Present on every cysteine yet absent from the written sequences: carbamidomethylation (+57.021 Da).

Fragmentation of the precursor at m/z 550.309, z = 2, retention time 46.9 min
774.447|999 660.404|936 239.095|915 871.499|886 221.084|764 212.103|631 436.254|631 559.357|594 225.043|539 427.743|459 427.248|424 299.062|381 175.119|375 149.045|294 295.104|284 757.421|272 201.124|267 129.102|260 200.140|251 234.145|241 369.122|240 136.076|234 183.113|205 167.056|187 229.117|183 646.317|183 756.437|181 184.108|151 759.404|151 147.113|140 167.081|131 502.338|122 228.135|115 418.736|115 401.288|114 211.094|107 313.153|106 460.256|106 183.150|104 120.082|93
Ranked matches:
#1 LDPNTGTLIR	very strong
Mods: none
Chemical formula: C47H82N14O16
Share of listed intensity explained: 55%
Precursor neutral mass: 1098.603 Da
Order not shown by the fragments: L1-D2
Labelled peaks: 175.119: y(1) | 401.288: y(3) | 502.338: y(4) | 559.357: y(5) | 660.404: y(6) | 774.447: y(7) | 871.499: y(8) | 436.254: y(8)++ | 229.117: b(2) | 756.437: y(7)-H2O | 757.421: y(7)-NH3 | 427.248: y(8)-H2O++ | 427.743: y(8)-NH3++ | 201.124: a(2) | 184.108: int(PN-CO) | 212.103: int(PN) | 313.153: int(PNT)

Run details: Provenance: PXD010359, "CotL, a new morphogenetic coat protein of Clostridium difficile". The sample analysed here came from Clostridioides difficile 630. Sample details: strain: 630; material: spores; extract: total spore proteins, urea 8 M. Proteolysis was carried out with trypsin. Instrument and fragmentation method: Q Exactive HF, HCD.